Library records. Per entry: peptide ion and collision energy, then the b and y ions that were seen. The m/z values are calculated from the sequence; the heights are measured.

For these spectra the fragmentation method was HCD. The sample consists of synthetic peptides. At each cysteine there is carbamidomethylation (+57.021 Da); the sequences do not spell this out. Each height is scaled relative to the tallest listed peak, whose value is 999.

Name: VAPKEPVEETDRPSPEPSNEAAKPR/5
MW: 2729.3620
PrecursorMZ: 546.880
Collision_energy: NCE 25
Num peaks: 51
171.1128 999 b(2)+
175.1190 5 y(1)+
200.6370 3 y(3)++
236.1555 12 y(4)++
271.6741 67 y(5)++
272.1717 68 y(2)+
311.6816 103 b(6)++
323.8419 73 y(9)+++
336.1954 20 y(6)++
361.2158 38 b(7)++
393.2169 47 y(7)++
396.2605 5 b(4)+
399.2070 63 y(11)+++
400.2667 32 y(3)+
425.7371 27 b(8)++
436.7329 16 y(8)++
460.5686 8 y(13)+++
471.3038 94 y(4)+
485.2592 570 y(9)++
490.2584 11 b(9)++
512.5948 34 b(14)+++
512.6024 34 y(14)+++
525.3031 42 b(5)+
540.7822 11 b(10)++
542.3409 99 y(5)+
544.9458 5 b(15)+++
549.7805 15 y(10)++
550.9446 71 y(15)+++
584.6272 267 y(16)+++
598.3069 68 y(11)++
622.3559 94 b(6)+
627.6414 473 y(17)+++
641.8229 551 y(12)++
670.6556 565 y(18)+++
690.3493 20 y(13)++
703.6784 29 y(19)+++
721.4243 51 b(7)+
730.3501 21 b(20)+++
736.0294 301 y(20)+++
768.3887 31 b(14)++
768.3999 31 y(14)++
779.0435 149 y(21)+++
785.4265 23 y(7)+
821.7419 23 y(22)+++
850.4669 10 b(8)+
872.4584 12 y(8)+
876.4372 12 y(16)++
881.4363 8 b(16)++
940.9585 9 y(17)++
969.5112 27 y(9)+
1005.4798 20 y(18)++

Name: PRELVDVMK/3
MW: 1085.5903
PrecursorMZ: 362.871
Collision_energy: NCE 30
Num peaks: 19
127.5842 6 b(2)++
147.1128 435 y(1)+
189.1145 4 y(3)++
192.1055 169 b(3)++
248.6475 131 b(4)++
254.1611 228 b(2)+
278.1533 559 y(2)+
296.1622 4 y(5)++
298.1818 12 b(5)++
355.6952 65 b(6)++
377.2217 166 y(3)+
383.2037 629 b(3)+
492.2487 453 y(4)+
495.2761 21 y(8)++
496.2878 999 b(4)+
591.3171 83 y(5)+
595.3562 63 b(5)+
710.3832 325 b(6)+
809.4516 30 b(7)+

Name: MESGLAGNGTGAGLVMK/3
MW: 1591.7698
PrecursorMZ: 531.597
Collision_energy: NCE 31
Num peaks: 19
147.1128 285 y(1)+
261.0904 180 b(2)+
278.1533 367 y(2)+
338.1965 26 y(7)++
377.2217 201 y(3)+
388.7204 37 y(8)++
405.1439 31 b(4)+
490.3058 60 y(4)+
518.2279 159 b(5)+
547.3272 498 y(5)+
589.2650 68 b(6)+
618.3643 244 y(6)+
646.2865 66 b(7)+
675.3858 999 y(7)+
731.3719 22 y(16)++
776.4335 121 y(8)+
817.3509 62 b(9)+
833.4550 127 y(9)+
1004.5193 32 y(11)+

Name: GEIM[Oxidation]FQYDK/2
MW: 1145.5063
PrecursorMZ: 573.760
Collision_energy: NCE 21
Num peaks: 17
147.1128 78 y(1)+
187.0713 264 b(2)+
262.1397 131 y(2)+
300.1554 182 b(3)+
424.1864 39 y(6)++
425.2031 191 y(3)+
447.1908 213 b(4)+
480.7284 999 y(7)++
545.2497 24 y(8)++
553.2617 150 y(4)+
594.2592 79 b(5)+
700.3301 456 y(5)+
722.3178 89 b(6)+
847.3655 543 y(6)+
885.3811 57 b(7)+
960.4495 288 y(7)+
1000.4081 61 b(8)+

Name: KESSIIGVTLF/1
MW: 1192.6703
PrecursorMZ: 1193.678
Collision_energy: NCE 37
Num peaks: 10
166.0863 107 y(1)+
258.1448 999 b(2)+
279.1703 70 y(2)+
345.1768 460 b(3)+
432.2089 279 b(4)+
545.2930 634 b(5)+
658.3770 302 b(6)+
715.3985 226 b(7)+
814.4669 161 b(8)+
915.5146 73 b(9)+

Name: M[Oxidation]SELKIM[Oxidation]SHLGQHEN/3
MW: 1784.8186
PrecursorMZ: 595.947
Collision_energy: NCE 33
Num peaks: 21
133.0608 999 y(1)+
235.0747 337 b(2)+
262.1034 129 y(2)+
364.1173 286 b(3)+
399.1623 296 y(3)+
417.6963 121 y(7)++
534.7300 160 y(9)++
545.2570 119 b(9)++
584.2423 431 y(5)+
591.2720 400 y(10)++
630.3098 101 b(11)++
655.3195 320 y(11)++
694.3391 310 b(12)++
697.3264 332 y(6)+
711.8616 255 y(12)++
718.3804 84 b(6)+
762.8685 234 b(13)++
776.3828 196 y(13)++
819.8989 179 y(14)++
834.3853 121 y(7)+
921.4173 86 y(8)+

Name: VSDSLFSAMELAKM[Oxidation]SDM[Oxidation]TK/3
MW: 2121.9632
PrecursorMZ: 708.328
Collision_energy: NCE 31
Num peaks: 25
147.1128 126 y(1)+
187.1077 337 b(2)+
248.1605 91 y(2)+
302.1347 95 b(3)+
389.1667 172 b(4)+
395.1959 201 y(3)+
502.2508 39 b(5)+
510.2228 31 y(4)+
597.2549 135 y(5)+
658.7984 134 y(11)++
694.3170 124 y(12)++
737.8329 401 y(13)++
744.2903 112 y(6)+
811.3671 999 y(14)++
867.9092 163 y(15)++
872.3852 214 y(7)+
911.4252 167 y(16)++
938.4123 45 b(17)++
943.4223 206 y(8)+
968.9387 373 y(17)++
1012.4547 517 y(18)++
1056.5063 176 y(9)+
1185.5490 130 y(10)+
1316.5895 110 y(11)+
1474.6586 58 y(13)+

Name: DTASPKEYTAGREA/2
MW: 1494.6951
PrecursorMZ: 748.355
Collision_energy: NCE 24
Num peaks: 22
217.0819 85 b(2)+
288.1190 97 b(3)+
375.1510 186 b(4)+
432.2201 66 y(4)+
472.2038 29 b(5)+
503.2572 62 y(5)+
512.7565 47 y(9)++
561.2829 999 y(10)++
604.3049 96 y(6)+
604.7990 443 y(11)++
639.3097 210 b(12)++
640.3175 252 y(12)++
690.8413 877 y(13)++
703.8309 128 b(13)++
729.3414 157 b(7)+
767.3682 253 y(7)+
892.4047 44 b(8)+
896.4108 218 y(8)+
993.4524 48 b(9)+
1024.5059 52 y(9)+
1121.5586 506 y(10)+
1208.5906 71 y(11)+

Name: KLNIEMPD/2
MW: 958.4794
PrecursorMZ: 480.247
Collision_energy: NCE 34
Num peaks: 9
134.0448 20 y(1)+
231.0975 999 y(2)+
242.1863 17 b(2)+
299.6816 4 b(5)++
356.2292 27 b(3)+
362.1380 39 y(3)+
469.3133 48 b(4)+
598.3559 95 b(5)+
729.3964 129 b(6)+

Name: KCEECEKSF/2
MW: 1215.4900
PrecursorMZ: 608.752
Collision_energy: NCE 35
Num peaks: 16
166.0863 425 y(1)+
253.1183 820 y(2)+
289.1329 238 b(2)+
381.2133 256 y(3)+
400.1682 115 y(6)++
418.1755 275 b(3)+
482.6968 86 b(7)++
526.2128 980 b(8)++
547.2181 327 b(4)+
670.2865 156 y(5)+
707.2487 291 b(5)+
799.3291 128 y(6)+
836.2913 999 b(6)+
928.3717 197 y(7)+
964.3863 587 b(7)+
1088.4023 453 y(8)+